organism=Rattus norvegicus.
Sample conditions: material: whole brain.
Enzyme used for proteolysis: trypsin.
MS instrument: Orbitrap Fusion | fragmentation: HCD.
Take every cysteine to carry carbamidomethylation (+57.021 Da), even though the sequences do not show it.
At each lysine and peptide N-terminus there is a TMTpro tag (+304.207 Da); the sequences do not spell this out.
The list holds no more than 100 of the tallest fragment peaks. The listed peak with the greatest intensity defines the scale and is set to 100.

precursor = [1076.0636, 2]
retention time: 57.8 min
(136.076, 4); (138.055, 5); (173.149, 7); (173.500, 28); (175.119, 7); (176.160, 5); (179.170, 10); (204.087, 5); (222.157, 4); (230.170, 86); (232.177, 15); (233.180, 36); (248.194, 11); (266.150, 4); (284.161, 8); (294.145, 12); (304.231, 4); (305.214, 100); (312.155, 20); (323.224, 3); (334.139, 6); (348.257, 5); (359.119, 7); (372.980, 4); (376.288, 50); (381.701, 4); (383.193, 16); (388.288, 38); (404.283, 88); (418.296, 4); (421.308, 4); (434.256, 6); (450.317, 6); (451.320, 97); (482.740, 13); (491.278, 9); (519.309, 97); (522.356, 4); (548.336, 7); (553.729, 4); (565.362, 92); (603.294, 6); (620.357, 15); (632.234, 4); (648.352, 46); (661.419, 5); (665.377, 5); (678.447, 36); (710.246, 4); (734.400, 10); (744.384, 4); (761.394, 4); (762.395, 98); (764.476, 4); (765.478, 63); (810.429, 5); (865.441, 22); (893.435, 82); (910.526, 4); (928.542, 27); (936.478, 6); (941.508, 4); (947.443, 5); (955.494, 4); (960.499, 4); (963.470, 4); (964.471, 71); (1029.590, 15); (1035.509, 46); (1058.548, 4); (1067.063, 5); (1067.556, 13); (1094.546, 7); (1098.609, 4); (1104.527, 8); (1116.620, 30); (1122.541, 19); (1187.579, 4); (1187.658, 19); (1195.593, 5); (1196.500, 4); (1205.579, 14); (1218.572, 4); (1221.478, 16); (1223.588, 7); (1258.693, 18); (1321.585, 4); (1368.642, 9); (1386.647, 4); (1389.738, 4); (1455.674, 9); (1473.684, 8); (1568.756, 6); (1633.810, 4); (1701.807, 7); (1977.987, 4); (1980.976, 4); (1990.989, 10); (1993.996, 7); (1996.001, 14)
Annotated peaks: imm Y at 136.076, whole tag at 305.214, internal-DEN at 359.119, a1+ at 376.288, b1+ at 404.283, y1+ at 451.320, b2+ at 519.309, y2-NH3+ at 548.336, y2+ at 565.362, a3+ at 620.357, b3+ at 648.352, y3-NH3+ at 661.419, y3+ at 678.447, a4+ at 734.400, b4-H2O+ at 744.384, b4+ at 762.395, y4+ at 765.478, a5+ at 865.441, b5+ at 893.435, y5-H2O+ at 910.526, y5+ at 928.542, a6+ at 936.478, b6-NH3+ at 947.443, b6+ at 964.471, y6+ at 1029.590, b7+ at 1035.509, parent-H2O++ at 1067.063, parent-NH3++ at 1067.556, a8+ at 1094.546, y7-H2O+ at 1098.609, b8-H2O+ at 1104.527, y7+ at 1116.620, b8+ at 1122.541, y8+ at 1187.658, a9+ at 1195.593, b9-H2O+ at 1205.579, b9+ at 1223.588, y9+ at 1258.693, b10-H2O+ at 1368.642, b10+ at 1386.647, y10+ at 1389.738, b11-H2O+ at 1455.674, b11+ at 1473.684, b12-H2O+ at 1568.756
Top candidate: VDENMAASTYSLNK
Match probability: 99%
Modified residues: only the fixed ones; Precursor error: -2.2 ppm; Share of listed intensity explained: 71%; Bonds covered: 13 of 13; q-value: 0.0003; Protein match: Protein TANC2 (Tanc2, F1LTE0); Location: 228-241; Taxon: Rattus norvegicus; Neutral mass: 2150.113 Da